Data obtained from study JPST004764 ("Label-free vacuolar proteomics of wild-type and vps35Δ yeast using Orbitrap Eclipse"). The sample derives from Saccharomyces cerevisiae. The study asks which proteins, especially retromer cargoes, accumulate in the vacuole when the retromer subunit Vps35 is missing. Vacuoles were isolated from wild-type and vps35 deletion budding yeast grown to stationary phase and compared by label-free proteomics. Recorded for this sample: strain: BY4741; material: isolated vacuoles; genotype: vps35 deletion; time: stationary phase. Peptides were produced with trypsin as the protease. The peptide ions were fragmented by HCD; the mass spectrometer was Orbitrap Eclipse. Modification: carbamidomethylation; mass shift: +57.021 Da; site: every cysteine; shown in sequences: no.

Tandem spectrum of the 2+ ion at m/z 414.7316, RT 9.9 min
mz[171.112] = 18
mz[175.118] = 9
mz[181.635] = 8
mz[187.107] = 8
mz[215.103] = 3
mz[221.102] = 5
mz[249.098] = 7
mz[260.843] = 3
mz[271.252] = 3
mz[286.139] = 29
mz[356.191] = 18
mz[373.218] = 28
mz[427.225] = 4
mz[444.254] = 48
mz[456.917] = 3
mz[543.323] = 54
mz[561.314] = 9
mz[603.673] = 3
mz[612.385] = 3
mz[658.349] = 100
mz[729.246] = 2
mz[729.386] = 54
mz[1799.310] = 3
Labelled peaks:
m/z 175.118: y1 +R
m/z 373.218: y3 +PT
m/z 444.254: y4 +A
m/z 543.323: y5 +V
m/z 658.349: y6 +D
m/z 729.386: y7 +A
m/z 171.112: b2 +VA
m/z 286.139: b3 +D
m/z 356.191: y3-NH3
m/z 427.225: y4-NH3
m/z 187.107: internal-DV-CO
m/z 215.103: internal-DV
Best hit: VADVAPTR
Probability correct: 0.99
Modifications: none; Formula: C35H61N11O12; Matched intensity: 88%; Bonds covered: 6 of 7; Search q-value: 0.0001; Observed mass: 827.449 Da; Stretches of unproven order: P6-T7